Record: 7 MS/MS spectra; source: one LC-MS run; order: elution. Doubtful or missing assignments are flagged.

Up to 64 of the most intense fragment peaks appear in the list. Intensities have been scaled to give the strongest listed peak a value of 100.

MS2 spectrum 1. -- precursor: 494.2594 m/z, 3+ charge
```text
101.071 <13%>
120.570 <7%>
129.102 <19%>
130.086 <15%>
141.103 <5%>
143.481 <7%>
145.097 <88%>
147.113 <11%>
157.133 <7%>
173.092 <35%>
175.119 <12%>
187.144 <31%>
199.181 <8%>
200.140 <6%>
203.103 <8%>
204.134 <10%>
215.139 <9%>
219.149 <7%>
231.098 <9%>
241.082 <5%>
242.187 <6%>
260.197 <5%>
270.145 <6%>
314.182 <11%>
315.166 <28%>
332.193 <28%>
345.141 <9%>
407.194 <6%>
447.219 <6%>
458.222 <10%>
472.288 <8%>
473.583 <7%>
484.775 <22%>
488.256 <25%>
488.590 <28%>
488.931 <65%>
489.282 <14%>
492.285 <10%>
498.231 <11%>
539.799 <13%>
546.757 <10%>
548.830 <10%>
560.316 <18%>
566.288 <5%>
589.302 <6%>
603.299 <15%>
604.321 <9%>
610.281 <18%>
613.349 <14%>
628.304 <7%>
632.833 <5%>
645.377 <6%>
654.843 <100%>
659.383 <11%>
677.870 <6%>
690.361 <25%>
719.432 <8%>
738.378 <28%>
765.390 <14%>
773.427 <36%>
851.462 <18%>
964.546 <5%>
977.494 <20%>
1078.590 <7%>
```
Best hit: no peptide assigned

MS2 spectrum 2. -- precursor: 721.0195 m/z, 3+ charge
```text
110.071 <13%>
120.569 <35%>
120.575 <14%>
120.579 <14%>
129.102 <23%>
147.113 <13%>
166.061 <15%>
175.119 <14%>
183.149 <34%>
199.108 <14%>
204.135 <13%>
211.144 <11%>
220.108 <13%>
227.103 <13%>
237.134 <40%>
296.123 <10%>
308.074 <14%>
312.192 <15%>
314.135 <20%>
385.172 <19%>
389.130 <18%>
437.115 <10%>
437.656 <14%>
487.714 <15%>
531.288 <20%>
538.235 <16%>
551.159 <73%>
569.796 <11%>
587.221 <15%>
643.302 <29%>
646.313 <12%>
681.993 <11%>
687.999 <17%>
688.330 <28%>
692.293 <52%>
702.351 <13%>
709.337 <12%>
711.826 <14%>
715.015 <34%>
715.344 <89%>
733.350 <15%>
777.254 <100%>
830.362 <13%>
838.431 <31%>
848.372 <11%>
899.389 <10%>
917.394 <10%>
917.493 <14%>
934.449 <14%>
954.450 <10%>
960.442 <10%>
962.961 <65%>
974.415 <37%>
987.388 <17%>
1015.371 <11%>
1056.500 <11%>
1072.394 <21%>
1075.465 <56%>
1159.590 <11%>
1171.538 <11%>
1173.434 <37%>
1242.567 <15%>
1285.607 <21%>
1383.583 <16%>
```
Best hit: VHSEEYEKNQAE(cam)IEATVK (less likely) or VHSEEYEKNQAEIE(cam)ATVK (less likely)
Fragment assignments (first sequence):
```text
110.071 <13%> Imm-H
120.569 <35%> ?
120.575 <14%> ?
120.579 <14%> ?
129.102 <23%> y1-18
147.113 <13%> y1
166.061 <15%> ?
175.119 <14%> ?
183.149 <34%> ?
199.108 <14%> ?
204.135 <13%> ?
211.144 <11%> ?
220.108 <13%> ?
227.103 <13%> ?
237.134 <40%> b2
296.123 <10%> ?
308.074 <14%> ?
312.192 <15%> ?
314.135 <20%> ?
385.172 <19%> ?
389.130 <18%> ?
437.115 <10%> ?
437.656 <14%> ?
487.714 <15%> ?
531.288 <20%> ?
538.235 <16%> ?
551.159 <73%> ?
569.796 <11%> ?
587.221 <15%> ?
643.302 <29%> ?
646.313 <12%> ?
681.993 <11%> ?
687.999 <17%> y17^3+
688.330 <28%> y17^3+ isotope
692.293 <52%> ?
702.351 <13%> ?
709.337 <12%> ?
711.826 <14%> ?
715.015 <34%> parent-18^3+
715.344 <89%> parent-17^3+
733.350 <15%> ?
777.254 <100%> ?
830.362 <13%> ?
838.431 <31%> ?
848.372 <11%> ?
899.389 <10%> ?
917.394 <10%> ?
917.493 <14%> y8
934.449 <14%> ?
954.450 <10%> y16-17^2+
960.442 <10%> ?
962.961 <65%> y16^2+
974.415 <37%> ?
987.388 <17%> ?
1015.371 <11%> ?
1056.500 <11%> ?
1072.394 <21%> ?
1075.465 <56%> ?
1159.590 <11%> y10
1171.538 <11%> ?
1173.434 <37%> ?
1242.567 <15%> ?
1285.607 <21%> ?
1383.583 <16%> ?
```

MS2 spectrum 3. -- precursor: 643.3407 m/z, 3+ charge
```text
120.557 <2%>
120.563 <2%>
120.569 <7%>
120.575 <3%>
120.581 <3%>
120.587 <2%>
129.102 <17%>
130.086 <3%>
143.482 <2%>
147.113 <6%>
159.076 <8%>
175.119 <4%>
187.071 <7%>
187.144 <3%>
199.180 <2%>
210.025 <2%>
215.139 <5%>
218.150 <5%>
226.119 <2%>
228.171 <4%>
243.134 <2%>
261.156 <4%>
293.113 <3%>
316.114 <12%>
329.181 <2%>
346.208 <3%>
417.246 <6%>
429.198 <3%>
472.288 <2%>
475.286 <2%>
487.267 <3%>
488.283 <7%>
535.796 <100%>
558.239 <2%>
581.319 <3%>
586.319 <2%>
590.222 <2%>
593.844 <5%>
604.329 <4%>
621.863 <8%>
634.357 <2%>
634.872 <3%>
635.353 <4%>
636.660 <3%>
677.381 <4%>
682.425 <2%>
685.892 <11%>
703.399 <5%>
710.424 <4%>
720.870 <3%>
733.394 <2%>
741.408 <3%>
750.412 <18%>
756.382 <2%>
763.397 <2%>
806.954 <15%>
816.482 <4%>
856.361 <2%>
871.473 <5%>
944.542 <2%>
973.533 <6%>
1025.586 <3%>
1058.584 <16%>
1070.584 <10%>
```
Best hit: DAELEQK(carb)AAQAKLNDLK (less likely) or DAELEQKAAQAK(carb)LNDLK (less likely)
Fragment assignments (first sequence):
```text
120.557 <2%> ?
120.563 <2%> ?
120.569 <7%> ?
120.575 <3%> ?
120.581 <3%> ?
120.587 <2%> ?
129.102 <17%> y1-18
130.086 <3%> y1-17
143.482 <2%> ?
147.113 <6%> y1
159.076 <8%> a2
175.119 <4%> ?
187.071 <7%> b2
187.144 <3%> ?
199.180 <2%> ?
210.025 <2%> ?
215.139 <5%> ?
218.150 <5%> ?
226.119 <2%> ?
228.171 <4%> ?
243.134 <2%> ?
261.156 <4%> ?
293.113 <3%> ?
316.114 <12%> b3
329.181 <2%> ?
346.208 <3%> ?
417.246 <6%> ?
429.198 <3%> b4
472.288 <2%> ?
475.286 <2%> ?
487.267 <3%> ?
488.283 <7%> ?
535.796 <100%> ?
558.239 <2%> b5
581.319 <3%> y15^3+
586.319 <2%> ?
590.222 <2%> ?
593.844 <5%> ?
604.329 <4%> ?
621.863 <8%> y11^2+
634.357 <2%> ?
634.872 <3%> ?
635.353 <4%> ?
636.660 <3%> ?
677.381 <4%> y12-17^2+
682.425 <2%> ?
685.892 <11%> y12^2+
703.399 <5%> ?
710.424 <4%> ?
720.870 <3%> ?
733.394 <2%> ?
741.408 <3%> y13-18^2+
750.412 <18%> y13^2+
756.382 <2%> ?
763.397 <2%> ?
806.954 <15%> y14^2+
816.482 <4%> ?
856.361 <2%> ?
871.473 <5%> y15^2+
944.542 <2%> ?
973.533 <6%> ?
1025.586 <3%> ?
1058.584 <16%> ?
1070.584 <10%> ?
```

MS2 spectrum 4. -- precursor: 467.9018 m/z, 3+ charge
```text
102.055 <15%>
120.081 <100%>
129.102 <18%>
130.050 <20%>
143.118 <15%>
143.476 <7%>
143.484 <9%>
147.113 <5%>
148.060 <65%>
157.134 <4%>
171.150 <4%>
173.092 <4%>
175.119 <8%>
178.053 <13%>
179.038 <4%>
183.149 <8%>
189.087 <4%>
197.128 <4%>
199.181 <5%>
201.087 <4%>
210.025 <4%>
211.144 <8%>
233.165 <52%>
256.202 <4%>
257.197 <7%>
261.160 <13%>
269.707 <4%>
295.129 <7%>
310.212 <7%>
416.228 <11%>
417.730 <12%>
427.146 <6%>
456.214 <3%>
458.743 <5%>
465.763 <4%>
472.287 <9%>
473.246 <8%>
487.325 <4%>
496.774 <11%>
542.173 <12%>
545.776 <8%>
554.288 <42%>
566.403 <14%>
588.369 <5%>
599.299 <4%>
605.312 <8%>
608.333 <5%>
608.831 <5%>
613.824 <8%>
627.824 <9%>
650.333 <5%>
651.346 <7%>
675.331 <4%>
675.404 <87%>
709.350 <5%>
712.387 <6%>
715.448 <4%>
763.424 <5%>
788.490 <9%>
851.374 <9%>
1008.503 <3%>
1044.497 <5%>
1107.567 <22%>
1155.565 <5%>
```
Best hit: KKPIVVD(-h2o)DDDFE (less likely) or KKPIVVDD(-h2o)DDFE (less likely) or KKPIVVDDD(-h2o)DFE (less likely)
Fragment assignments (first sequence):
```text
102.055 <15%> Imm-E
120.081 <100%> Imm-F
129.102 <18%> b2^2+
130.050 <20%> y1-18
143.118 <15%> ?
143.476 <7%> ?
143.484 <9%> ?
147.113 <5%> ?
148.060 <65%> y1
157.134 <4%> ?
171.150 <4%> ?
173.092 <4%> ?
175.119 <8%> ?
178.053 <13%> ?
179.038 <4%> ?
183.149 <8%> PI-28 internal
189.087 <4%> ?
197.128 <4%> ?
199.181 <5%> ?
201.087 <4%> ?
210.025 <4%> ?
211.144 <8%> PI internal
233.165 <52%> ?
256.202 <4%> ?
257.197 <7%> b2
261.160 <13%> ?
269.707 <4%> ?
295.129 <7%> y2
310.212 <7%> PIV internal
416.228 <11%> ?
417.730 <12%> ?
427.146 <6%> VD(-h2o)DD internal
456.214 <3%> ?
458.743 <5%> ?
465.763 <4%> ?
472.287 <9%> ?
473.246 <8%> ?
487.325 <4%> ?
496.774 <11%> b9^2+
542.173 <12%> ?
545.776 <8%> b10-17^2+
554.288 <42%> b10^2+
566.403 <14%> b5
588.369 <5%> ?
599.299 <4%> ?
605.312 <8%> ?
608.333 <5%> ?
608.831 <5%> ?
613.824 <8%> ?
627.824 <9%> b11^2+
650.333 <5%> ?
651.346 <7%> ?
675.331 <4%> ?
675.404 <87%> ?
709.350 <5%> ?
712.387 <6%> ?
715.448 <4%> ?
763.424 <5%> ?
788.490 <9%> ?
851.374 <9%> ?
1008.503 <3%> ?
1044.497 <5%> ?
1107.567 <22%> b10
1155.565 <5%> ?
```

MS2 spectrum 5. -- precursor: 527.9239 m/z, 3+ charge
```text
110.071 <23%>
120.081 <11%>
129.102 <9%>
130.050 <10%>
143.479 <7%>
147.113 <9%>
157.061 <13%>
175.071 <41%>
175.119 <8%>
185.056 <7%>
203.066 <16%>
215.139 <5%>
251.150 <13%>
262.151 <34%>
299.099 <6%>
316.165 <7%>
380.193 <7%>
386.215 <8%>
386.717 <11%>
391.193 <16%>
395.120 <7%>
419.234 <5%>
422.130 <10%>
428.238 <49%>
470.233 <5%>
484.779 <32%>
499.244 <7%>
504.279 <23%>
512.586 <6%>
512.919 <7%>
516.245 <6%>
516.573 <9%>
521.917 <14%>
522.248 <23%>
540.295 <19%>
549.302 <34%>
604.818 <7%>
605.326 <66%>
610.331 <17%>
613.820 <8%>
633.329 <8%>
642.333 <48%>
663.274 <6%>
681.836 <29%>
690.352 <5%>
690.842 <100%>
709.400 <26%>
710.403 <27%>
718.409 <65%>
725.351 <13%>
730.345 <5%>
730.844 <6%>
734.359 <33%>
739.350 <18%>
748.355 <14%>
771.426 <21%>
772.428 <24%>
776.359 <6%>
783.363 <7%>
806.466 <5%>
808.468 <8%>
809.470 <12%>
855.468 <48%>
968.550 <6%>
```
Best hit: DSNGEE(-h2o)IHLTLESR (about even) or DSNGE(-h2o)EIHLTLESR (about even)
Fragment assignments (first sequence):
```text
110.071 <23%> Imm-H
120.081 <11%> ?
129.102 <9%> ?
130.050 <10%> ?
143.479 <7%> ?
147.113 <9%> ?
157.061 <13%> ?
175.071 <41%> a2
175.119 <8%> y1
185.056 <7%> b2-18
203.066 <16%> b2
215.139 <5%> LT internal
251.150 <13%> IH internal
262.151 <34%> y2
299.099 <6%> b3-18
316.165 <7%> ?
380.193 <7%> ?
386.215 <8%> ?
386.717 <11%> ?
391.193 <16%> y3
395.120 <7%> ?
419.234 <5%> y7-18^2+
422.130 <10%> ?
428.238 <49%> y7^2+
470.233 <5%> ?
484.779 <32%> y8^2+
499.244 <7%> ?
504.279 <23%> y4
512.586 <6%> ?
512.919 <7%> ?
516.245 <6%> ?
516.573 <9%> ?
521.917 <14%> parent-18^3+
522.248 <23%> parent-17^3+
540.295 <19%> y9^2+
549.302 <34%> ?
604.818 <7%> y10^2+
605.326 <66%> y5
610.331 <17%> ?
613.820 <8%> ?
633.329 <8%> y11^2+
642.333 <48%> ?
663.274 <6%> ?
681.836 <29%> y12-17^2+
690.352 <5%> y12^2+
690.842 <100%> ?
709.400 <26%> ?
710.403 <27%> ?
718.409 <65%> y6
725.351 <13%> y13-17^2+
730.345 <5%> ?
730.844 <6%> ?
734.359 <33%> ?
739.350 <18%> ?
748.355 <14%> ?
771.426 <21%> ?
772.428 <24%> ?
776.359 <6%> ?
783.363 <7%> ?
806.466 <5%> ?
808.468 <8%> ?
809.470 <12%> ?
855.468 <48%> y7
968.550 <6%> y8
```

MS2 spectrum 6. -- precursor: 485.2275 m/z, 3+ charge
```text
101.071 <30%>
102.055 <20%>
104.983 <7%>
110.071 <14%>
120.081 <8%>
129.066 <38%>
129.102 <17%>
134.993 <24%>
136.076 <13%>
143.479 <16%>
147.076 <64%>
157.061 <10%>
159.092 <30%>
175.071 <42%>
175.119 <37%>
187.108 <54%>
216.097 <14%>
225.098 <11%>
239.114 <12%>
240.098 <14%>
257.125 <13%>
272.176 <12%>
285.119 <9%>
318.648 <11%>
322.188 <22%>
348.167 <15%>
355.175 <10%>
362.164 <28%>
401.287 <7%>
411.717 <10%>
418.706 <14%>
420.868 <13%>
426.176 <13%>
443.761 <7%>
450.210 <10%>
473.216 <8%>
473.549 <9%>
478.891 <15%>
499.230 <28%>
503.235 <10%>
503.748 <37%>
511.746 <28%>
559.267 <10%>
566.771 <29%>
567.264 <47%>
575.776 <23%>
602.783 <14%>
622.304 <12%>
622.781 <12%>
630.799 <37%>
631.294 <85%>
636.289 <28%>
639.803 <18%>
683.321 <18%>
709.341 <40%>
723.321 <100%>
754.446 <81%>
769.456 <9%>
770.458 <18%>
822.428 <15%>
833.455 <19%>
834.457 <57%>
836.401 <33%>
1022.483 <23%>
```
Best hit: unassigned

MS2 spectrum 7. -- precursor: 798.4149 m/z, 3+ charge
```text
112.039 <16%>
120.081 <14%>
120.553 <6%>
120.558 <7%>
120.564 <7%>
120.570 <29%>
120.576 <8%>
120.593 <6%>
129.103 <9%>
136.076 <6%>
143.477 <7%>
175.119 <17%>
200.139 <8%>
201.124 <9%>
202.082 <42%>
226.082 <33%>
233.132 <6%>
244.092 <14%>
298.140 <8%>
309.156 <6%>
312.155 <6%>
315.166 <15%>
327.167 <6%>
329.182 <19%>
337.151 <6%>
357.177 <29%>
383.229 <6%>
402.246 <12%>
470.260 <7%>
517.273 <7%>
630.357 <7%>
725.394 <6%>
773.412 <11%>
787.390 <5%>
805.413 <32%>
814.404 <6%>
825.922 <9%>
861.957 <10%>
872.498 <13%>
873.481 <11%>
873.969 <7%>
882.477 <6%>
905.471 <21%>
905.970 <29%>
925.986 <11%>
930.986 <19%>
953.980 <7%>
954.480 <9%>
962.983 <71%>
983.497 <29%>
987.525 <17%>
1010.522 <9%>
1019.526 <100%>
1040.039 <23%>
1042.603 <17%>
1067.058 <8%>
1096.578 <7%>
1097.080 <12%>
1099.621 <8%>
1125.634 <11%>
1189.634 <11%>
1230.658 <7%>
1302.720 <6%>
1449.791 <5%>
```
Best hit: SNILDSIC(cam)FIM(cam)GINKLDNIR (about even) or SNILDSIC(cam)FIMGINK(cam)LDNIR (less likely)
Fragment assignments (first sequence):
```text
112.039 <16%> ?
120.081 <14%> Imm-F
120.553 <6%> ?
120.558 <7%> ?
120.564 <7%> ?
120.570 <29%> ?
120.576 <8%> ?
120.593 <6%> ?
129.103 <9%> ?
136.076 <6%> ?
143.477 <7%> ?
175.119 <17%> y1
200.139 <8%> ?
201.124 <9%> ?
202.082 <42%> b2
226.082 <33%> ?
233.132 <6%> ?
244.092 <14%> ?
298.140 <8%> b3-17
309.156 <6%> ?
312.155 <6%> ?
315.166 <15%> b3
327.167 <6%> ?
329.182 <19%> ?
337.151 <6%> ?
357.177 <29%> ?
383.229 <6%> ?
402.246 <12%> y3
470.260 <7%> ?
517.273 <7%> y4
630.357 <7%> y5
725.394 <6%> ?
773.412 <11%> ?
787.390 <5%> ?
805.413 <32%> ?
814.404 <6%> ?
825.922 <9%> y13^2+
861.957 <10%> ?
872.498 <13%> y7
873.481 <11%> ?
873.969 <7%> ?
882.477 <6%> y14^2+
905.471 <21%> ?
905.970 <29%> ?
925.986 <11%> y15^2+
930.986 <19%> ?
953.980 <7%> ?
954.480 <9%> ?
962.983 <71%> ?
983.497 <29%> y16^2+
987.525 <17%> ?
1010.522 <9%> ?
1019.526 <100%> ?
1040.039 <23%> y17^2+
1042.603 <17%> y9
1067.058 <8%> ?
1096.578 <7%> y18^2+
1097.080 <12%> y18^2+ isotope
1099.621 <8%> ?
1125.634 <11%> ?
1189.634 <11%> ?
1230.658 <7%> y10
1302.720 <6%> ?
1449.791 <5%> ?
```

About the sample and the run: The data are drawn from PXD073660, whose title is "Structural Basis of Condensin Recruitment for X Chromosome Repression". Derived from Caenorhabditis elegans. Conditions of this sample: treatment: BS3 cross-linking; dose: 0.5 mM BS3; extract: in-gel trypsin digest of cross-linked bands. Proteins were subjected to digestion with trypsin. Spectra from Orbitrap Ascend.